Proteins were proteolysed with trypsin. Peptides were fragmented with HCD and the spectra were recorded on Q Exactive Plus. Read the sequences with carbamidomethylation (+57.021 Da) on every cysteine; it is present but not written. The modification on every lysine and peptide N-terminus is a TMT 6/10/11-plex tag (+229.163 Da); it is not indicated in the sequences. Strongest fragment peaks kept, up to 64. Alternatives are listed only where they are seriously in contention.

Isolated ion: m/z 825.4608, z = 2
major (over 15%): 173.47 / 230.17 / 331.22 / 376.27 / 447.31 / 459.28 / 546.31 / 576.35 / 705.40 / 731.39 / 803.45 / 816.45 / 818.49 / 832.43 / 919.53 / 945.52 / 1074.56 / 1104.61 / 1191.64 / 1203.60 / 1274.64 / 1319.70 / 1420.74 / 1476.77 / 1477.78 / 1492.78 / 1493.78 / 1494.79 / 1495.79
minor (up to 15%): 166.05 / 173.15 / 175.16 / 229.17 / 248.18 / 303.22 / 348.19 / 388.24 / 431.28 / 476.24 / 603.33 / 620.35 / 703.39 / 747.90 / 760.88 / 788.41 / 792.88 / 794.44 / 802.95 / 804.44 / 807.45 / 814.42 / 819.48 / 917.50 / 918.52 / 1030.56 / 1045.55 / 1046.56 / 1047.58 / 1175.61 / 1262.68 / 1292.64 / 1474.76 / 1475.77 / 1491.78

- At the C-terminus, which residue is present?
  Lysine, symbol K.

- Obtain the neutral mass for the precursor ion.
  Computed: 1648.907 Da. Method: (m/z − 1.00728) × 2.

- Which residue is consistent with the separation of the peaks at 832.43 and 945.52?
  The separation is 113.09, consistent with leucine or isoleucine (L/I) at residue mass 113.08.

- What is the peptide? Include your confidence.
    TGASGQTLEEAK (confident, 99%)

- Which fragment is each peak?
  376.27 = y_1; 447.31 = y_2; 576.35 = y_3; 705.40 = y_4; 919.53 = y_6; 1047.58 = y_7; 1104.61 = y_8; 1191.64 = y_9; 1262.68 = y_10; 1319.70 = y_11; 331.22 = b_1; 388.24 = b_2; 459.28 = b_3; 546.31 = b_4; 603.33 = b_5; 731.39 = b_6; 832.43 = b_7; 945.52 = b_8; 1074.56 = b_9; 1203.60 = b_10; 1274.64 = b_11; 1030.56 = y_7-17; 814.42 = b_7-18; 303.22 = a_1; 431.28 = a_3; 703.39 = a_6; 804.44 = a_7; 1046.56 = a_9; 1175.61 = a_10; 816.45 = p-18^2+; 230.17 = tag ion

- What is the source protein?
  Kinesin-like protein (CTHT_0034320, G0S663, Chaetomium thermophilum), residues 246 to 257.

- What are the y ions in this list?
  y1, y2, y3, y4, y6, y7, y8, y9, y10 and y11.

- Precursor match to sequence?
  Computed m/z 825.4592, giving +2.0 ppm error.